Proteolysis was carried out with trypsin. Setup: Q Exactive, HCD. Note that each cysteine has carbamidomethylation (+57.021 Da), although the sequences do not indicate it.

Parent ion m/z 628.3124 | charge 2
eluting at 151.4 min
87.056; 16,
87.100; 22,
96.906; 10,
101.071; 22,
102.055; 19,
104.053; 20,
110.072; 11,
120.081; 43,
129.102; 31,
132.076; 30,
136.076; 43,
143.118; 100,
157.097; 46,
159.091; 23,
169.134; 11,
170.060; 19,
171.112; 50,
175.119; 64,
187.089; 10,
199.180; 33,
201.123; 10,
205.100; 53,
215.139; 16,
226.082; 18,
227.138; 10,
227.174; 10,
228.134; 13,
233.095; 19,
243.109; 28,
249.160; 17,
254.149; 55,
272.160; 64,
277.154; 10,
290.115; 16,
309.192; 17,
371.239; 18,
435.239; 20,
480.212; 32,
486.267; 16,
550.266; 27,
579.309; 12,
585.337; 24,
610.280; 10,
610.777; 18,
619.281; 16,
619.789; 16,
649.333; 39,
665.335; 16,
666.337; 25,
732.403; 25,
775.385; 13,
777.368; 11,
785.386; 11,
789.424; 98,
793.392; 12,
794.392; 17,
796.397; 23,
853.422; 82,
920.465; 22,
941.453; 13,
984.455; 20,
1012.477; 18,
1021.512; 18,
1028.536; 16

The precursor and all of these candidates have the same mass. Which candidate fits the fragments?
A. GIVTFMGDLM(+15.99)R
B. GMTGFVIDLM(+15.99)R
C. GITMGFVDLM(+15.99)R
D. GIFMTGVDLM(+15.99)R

(C)
b and y ion matches: 5 for A, 4 for B, 9 for C and 5 for D.

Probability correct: 0.99
Peaks accounted for: y1 (175.119); y3 (435.239); y4 (550.266); y5 (649.333); y6 (796.397); y7 (853.422); y8 (984.455); b2 (171.112); b3 (272.160); y3-CH4SO (371.239); y4-CH4SO (486.267); y5-CH4SO (585.337); y6-CH4SO (732.403); y7-CH4SO (789.424); y8-CH4SO (920.465); y9-CH4SO (1021.512); b3-H2O (254.149); a2 (143.118); internal-TMG (290.115); M immonium (104.053); F immonium (120.081)